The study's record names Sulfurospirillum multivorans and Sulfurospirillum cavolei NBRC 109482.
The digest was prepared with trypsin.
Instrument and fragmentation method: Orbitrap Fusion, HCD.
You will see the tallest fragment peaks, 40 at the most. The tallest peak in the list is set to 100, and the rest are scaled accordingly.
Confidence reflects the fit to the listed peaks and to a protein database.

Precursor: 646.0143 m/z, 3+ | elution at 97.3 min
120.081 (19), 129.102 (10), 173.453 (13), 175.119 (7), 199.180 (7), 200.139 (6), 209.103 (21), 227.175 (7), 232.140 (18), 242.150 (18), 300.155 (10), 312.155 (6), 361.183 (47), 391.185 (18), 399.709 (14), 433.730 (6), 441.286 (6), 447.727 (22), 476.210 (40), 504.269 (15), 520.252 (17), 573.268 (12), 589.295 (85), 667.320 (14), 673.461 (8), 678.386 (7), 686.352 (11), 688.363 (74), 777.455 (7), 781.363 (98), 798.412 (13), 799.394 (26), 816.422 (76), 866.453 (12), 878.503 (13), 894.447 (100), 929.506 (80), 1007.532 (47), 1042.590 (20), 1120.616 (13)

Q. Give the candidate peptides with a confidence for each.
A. AHPDVFNILLQVLDEGR, probability 0.99

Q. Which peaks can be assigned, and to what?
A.
b8+	894.447
b7+	781.363
y5+	589.295
y8+	929.506
y7+	816.422
y6+	688.363
y3+	361.183
b9+	1007.532
y4+	476.210
y7-NH3+	799.394
b8++	447.727
b2+	209.103
y9+	1042.590
immonium F	120.081
b7++	391.185
y2+	232.140
int LQ	242.150
b5+	520.252
b9++	504.269
y7-H2O++	399.709
b6+	667.320
b10+	1120.616
y7-H2O+	798.412
a8+	866.453
int PDVFN	573.268
int PDVFNI	686.352
int IL-CO	199.180
int IL	227.175
y1+	175.119
int PDV	312.155

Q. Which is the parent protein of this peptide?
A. Chaperone protein ClpB (CFH80_01415, A0A2D3W6V8, Sulfurospirillum cavolei), residues 685 to 701; number of other genes with the same peptide: 1.

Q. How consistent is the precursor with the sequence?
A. The calculated value is m/z 646.0144, and the resulting error is -0.2 ppm.

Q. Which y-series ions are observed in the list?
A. y1, y2, y3, y4, y5, y6, y7, y8 and y9.

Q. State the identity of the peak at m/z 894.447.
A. The identity of the m/z 894.447 peak is b8+: the first 8 residues (AHPDVFNI), charge 1+.